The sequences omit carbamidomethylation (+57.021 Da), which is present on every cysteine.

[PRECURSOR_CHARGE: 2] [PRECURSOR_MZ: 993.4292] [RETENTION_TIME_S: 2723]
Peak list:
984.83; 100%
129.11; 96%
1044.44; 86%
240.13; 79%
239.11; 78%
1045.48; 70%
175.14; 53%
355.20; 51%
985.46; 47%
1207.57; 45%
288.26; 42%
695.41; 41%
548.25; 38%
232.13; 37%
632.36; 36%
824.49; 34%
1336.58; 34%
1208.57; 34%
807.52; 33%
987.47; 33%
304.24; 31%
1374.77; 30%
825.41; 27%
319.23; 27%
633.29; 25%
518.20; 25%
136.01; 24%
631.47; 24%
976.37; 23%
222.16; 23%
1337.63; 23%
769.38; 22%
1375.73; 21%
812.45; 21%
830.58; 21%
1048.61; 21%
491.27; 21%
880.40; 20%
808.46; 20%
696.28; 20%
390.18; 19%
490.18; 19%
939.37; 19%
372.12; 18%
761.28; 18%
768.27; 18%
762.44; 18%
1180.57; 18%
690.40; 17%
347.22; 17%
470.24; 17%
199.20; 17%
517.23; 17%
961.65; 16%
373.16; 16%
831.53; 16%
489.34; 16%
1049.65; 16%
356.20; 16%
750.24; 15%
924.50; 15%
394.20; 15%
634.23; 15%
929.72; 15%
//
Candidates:
* QKDYDEYGYEFGTAGSR (prob. 99%)
Precursor error: -0.0 ppm; Bonds covered: 12 of 16; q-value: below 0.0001; Residues whose order the peaks leave open: Q1-D3, Y4-D5, G15-S16
Ion assignments:
984.83 → prec-18^2
1044.44 → y_10
240.13 → b_2-17
239.11 → b_2-18
1045.48 → y_10 13C
175.14 → y_1
355.20 → b_3-17
1207.57 → y_11
695.41 → y_7
548.25 → y_6
632.36 → b_5-18
824.49 → y_8
1336.58 → y_12
1208.57 → y_11 13C
987.47 → y_9
319.23 → y_3
518.20 → b_4-17
136.01 → Y immonium
1337.63 → y_12 13C
491.27 → y_5
696.28 → y_7 13C
390.18 → y_4
372.12 → b_3
761.28 → b_6-18
517.23 → b_4-18
356.20 → b_3-17 13C
924.50 → b_7-18

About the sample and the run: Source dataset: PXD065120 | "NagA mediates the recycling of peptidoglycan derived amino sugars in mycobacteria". In terms of species, the sample is from Mycolicibacterium smegmatis. The sample: material: whole cells; medium: Middlebrook 7H9; time: mid-exponential phase (OD600 0.8); genotype: wild type. Proteins were digested with trypsin. MS instrument: Orbitrap Fusion. The fragment scans are low resolution (about ±0.5 m/z).